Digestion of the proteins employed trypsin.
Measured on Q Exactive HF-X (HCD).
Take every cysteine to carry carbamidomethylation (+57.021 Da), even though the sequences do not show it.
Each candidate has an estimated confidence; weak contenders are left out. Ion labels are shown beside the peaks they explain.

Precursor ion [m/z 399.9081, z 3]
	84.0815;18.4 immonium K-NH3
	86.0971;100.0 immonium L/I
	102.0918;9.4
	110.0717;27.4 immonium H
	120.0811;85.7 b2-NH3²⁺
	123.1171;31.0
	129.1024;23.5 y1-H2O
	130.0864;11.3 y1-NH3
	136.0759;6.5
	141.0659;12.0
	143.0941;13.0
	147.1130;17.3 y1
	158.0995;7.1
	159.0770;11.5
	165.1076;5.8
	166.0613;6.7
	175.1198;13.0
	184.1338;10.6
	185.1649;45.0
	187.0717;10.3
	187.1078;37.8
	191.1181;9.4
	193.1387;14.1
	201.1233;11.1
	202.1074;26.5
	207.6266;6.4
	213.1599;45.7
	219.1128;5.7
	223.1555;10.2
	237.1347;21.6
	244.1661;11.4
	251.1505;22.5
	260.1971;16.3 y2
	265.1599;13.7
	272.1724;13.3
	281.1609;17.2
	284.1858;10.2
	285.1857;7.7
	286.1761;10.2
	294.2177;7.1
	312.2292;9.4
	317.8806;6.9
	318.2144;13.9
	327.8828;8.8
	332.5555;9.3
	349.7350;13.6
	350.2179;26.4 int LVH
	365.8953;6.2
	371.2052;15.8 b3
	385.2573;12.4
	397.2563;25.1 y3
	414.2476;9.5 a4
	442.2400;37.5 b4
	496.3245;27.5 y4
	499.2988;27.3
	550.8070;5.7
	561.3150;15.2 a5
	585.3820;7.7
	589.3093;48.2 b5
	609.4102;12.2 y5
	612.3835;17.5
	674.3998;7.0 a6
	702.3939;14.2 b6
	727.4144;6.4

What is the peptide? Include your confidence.
VRDAFLVHLK - 99%
Likely also present: ADLNLPR/2 at m/z 399.73, with 175.12 -> y1 | 187.07 -> b2 | 272.17 -> y2 | 385.26 -> y3 | 499.30 -> y4 | 612.38 -> y5 | 727.41 -> y6